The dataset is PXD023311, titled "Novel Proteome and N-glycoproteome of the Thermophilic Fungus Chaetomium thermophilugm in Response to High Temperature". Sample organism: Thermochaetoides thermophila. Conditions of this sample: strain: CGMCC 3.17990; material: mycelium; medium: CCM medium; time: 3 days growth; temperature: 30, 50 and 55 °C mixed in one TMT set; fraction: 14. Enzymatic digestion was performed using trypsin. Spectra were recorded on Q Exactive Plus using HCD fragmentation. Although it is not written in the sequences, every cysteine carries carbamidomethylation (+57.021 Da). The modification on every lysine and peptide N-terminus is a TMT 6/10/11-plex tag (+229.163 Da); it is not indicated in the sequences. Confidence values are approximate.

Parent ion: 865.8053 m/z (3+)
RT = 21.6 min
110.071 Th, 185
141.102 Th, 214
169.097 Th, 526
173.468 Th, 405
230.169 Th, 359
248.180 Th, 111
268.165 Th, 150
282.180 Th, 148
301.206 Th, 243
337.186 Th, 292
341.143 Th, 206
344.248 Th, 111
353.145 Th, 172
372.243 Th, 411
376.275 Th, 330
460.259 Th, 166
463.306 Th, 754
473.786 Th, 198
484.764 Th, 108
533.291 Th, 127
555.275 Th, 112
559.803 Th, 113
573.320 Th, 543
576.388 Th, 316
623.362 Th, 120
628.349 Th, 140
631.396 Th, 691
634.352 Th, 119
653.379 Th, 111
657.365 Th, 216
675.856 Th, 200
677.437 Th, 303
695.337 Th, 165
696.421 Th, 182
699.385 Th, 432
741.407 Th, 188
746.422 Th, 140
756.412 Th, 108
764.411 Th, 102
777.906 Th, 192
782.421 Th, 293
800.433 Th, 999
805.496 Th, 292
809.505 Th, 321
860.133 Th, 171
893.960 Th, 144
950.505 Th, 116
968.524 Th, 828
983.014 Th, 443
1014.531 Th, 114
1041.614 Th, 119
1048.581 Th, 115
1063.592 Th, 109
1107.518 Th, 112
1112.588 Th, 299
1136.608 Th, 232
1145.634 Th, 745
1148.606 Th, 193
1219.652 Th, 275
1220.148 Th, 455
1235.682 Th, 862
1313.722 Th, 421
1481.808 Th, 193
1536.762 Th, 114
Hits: {"AAPVGAIHLADASEPVVDGPTK and a sodium ion in place of a proton (+21.982 Da), position not fixed by the fragments": "probable"}
Source protein: Meiotic expression up-regulated protein 6 PH domain-containing protein (CTHT_0073550, G0SHV9) | Position in protein: 146-167 | Taxon: Chaetomium thermophilum
Marked peaks: imm. H 110.071 | intact tag 230.169 | int(APV) 268.165 | b1 301.206 | a2 344.248 | b2 372.243 | y1 376.275 | b8^2+ 473.786 | b11^2+ 623.362 | y4 631.396 | y11^2+ 675.856 | b6 696.421 | y5 746.422 | b14^2+ 777.906 | b7 809.505 | precursor-17^3+ 860.133 | y15^2+ 893.960 | y16^2+ 950.505 | b18^2+ 983.014 | y18^2+ 1014.531 | y8 1041.614 | y20^2+ 1112.588 | y13 1536.762